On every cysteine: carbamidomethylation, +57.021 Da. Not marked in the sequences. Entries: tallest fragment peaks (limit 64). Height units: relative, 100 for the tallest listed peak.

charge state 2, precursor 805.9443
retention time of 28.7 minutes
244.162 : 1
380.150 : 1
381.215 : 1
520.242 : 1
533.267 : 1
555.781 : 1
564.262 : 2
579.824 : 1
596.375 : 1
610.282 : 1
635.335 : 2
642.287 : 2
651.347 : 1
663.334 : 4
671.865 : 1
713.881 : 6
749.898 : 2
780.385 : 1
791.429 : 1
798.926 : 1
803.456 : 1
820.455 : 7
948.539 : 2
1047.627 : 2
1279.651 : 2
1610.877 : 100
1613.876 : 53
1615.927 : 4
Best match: LASYEVKPGLTAYAK
Probability: 90%
Also possible: none found
Modifications: none | Chemical formula: C75H119N17O22 | Intensity explained: 63% | Backbone bonds with an ion: 5 of 14 | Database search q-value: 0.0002 | Order not fixed by the main ion series: L1-A2, S3-E5, P8-A12, Y13-K15
Assignments: prec = 1610.88, y8 = 820.46, y13(2+) = 713.88, b6 = 663.33, y10 = 1047.63, b5 = 564.26, a6 = 635.34, y9 = 948.54, y3 = 381.22, b7 = 791.43, y11-H2O(2+) = 579.82, a3 = 244.16

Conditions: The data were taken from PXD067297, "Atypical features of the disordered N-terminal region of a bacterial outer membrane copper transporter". The specimen is from Caulobacter vibrioides NA1000. Experimental condition: strain: NA1000; medium: PYE. Protease: trypsin. Acquisition was done on timsTOF Pro.